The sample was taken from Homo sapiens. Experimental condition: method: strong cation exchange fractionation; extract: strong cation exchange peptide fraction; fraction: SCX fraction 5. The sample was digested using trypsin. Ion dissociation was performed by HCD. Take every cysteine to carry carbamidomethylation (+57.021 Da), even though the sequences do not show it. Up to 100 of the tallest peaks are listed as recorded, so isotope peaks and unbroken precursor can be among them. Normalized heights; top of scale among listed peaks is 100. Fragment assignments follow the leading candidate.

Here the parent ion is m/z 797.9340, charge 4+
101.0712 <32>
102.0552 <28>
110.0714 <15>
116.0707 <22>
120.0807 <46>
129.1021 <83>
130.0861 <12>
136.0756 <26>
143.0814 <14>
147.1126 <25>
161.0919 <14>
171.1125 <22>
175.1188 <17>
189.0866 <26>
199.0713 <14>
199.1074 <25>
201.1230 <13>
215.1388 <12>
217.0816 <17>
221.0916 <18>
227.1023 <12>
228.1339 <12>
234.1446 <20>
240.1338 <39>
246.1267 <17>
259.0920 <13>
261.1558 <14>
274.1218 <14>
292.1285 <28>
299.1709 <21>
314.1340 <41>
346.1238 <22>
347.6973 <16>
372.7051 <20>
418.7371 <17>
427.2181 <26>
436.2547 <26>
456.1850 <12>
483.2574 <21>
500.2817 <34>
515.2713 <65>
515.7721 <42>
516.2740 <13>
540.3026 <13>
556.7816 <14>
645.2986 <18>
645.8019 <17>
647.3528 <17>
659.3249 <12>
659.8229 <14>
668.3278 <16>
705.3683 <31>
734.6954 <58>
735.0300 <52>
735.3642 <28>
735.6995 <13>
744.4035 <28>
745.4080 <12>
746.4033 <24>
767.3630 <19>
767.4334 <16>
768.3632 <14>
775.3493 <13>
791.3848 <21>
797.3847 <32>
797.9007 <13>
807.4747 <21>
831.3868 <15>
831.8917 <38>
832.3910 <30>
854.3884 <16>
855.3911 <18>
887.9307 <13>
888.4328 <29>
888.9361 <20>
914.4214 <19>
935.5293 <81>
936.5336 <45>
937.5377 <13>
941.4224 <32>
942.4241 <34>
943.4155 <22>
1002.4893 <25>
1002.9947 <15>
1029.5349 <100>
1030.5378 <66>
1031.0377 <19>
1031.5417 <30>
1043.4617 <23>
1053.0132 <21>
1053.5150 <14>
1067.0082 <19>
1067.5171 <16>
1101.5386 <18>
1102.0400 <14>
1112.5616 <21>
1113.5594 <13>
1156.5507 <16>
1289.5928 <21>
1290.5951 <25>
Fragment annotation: 147.1126 [y1 +K]; 261.1558 [y2 +N]; 746.4033 [y7]; 1029.5349 [y9 +PW]; 515.2713 [y9++]; 500.2817 [b5]; 299.1709 [b6++ +P]; 347.6973 [b7++ +P]; 807.4747 [b8 +L]; 935.5293 [b9 +Q]; 129.1021 [y1-H2O]; 130.0861 [y1-NH3]; 483.2574 [b5-NH3]; 346.1238 [internal SEE]; 436.2547 [internal PPLQ]; 456.1850 [internal PWGD]; 101.0712 [Q immonium]; 102.0552 [E immonium]; 515.7721 [y9++ isotope]; 516.2740 [y9++ 2nd isotope]; 936.5336 [b9 isotope]; 937.5377 [b9 2nd isotope]; 1030.5378 [y9 isotope]; 1031.5417 [y9 2nd isotope]
Peptide call: KAQTAPPLQPPPPPPALSEELPWGDLSLNK (probable, 90%)
Modifications: none | Molecular formula: C147H230N36O43 | Calculated mass: 3187.6918 Da | Error: +4.7 ppm | Protein: Junctional sarcoplasmic reticulum protein 1 (JSRP1, Q96MG2) | Protein positions: 97-126 | Protein's organism: Homo sapiens | Neutral mass: 3187.707 Da